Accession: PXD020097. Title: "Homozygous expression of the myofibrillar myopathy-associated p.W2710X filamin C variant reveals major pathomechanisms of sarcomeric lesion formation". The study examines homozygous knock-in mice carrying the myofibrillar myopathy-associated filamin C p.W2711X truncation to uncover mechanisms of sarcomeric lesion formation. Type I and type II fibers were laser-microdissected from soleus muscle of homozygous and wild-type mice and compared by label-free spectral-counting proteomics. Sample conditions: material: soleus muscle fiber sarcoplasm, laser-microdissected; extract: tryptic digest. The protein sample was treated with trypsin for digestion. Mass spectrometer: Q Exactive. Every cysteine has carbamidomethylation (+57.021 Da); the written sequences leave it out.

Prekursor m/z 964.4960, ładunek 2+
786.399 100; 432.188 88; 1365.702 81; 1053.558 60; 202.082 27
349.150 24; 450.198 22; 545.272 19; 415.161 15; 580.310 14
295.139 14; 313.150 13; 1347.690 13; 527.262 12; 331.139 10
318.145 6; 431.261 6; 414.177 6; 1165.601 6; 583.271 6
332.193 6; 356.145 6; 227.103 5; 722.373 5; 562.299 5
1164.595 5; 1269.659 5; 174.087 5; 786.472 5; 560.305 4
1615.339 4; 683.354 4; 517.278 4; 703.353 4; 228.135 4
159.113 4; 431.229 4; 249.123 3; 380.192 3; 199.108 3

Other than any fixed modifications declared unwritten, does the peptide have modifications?
No, none to report.

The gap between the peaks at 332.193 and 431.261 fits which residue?
gap=99.068; residue=valine (V); residue mass=99.068

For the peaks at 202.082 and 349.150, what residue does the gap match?
Delta = 147.068; match: phenylalanine (F) (residue mass 147.068).

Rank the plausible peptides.
NSFTIPSQPGIPEEVGAGK
ID confidence: 99%
Could also be: n/a

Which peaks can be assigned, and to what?
786.399: y8, 432.188: b4-H2O, 1365.702: y14, 1053.558: y11, 202.082: b2, 349.150: b3, 450.198: b4, 545.272: b5-H2O, 580.310: internal-PSQPGI, 295.139: internal-PSQ-H2O, 313.150: internal-PSQ, 1347.690: y14-H2O, 331.139: b3-H2O, 431.261: y5, 1165.601: y12-NH3 isotope, 583.271: internal-PEEVGA, 332.193: y4, 356.145: internal-PEE, 227.103: internal-PE, 1164.595: y12-NH3, 174.087: a2, 560.305: y6, 683.354: y14++, 228.135: internal-VGA, 249.123: internal-FT, 199.108: internal-PE-CO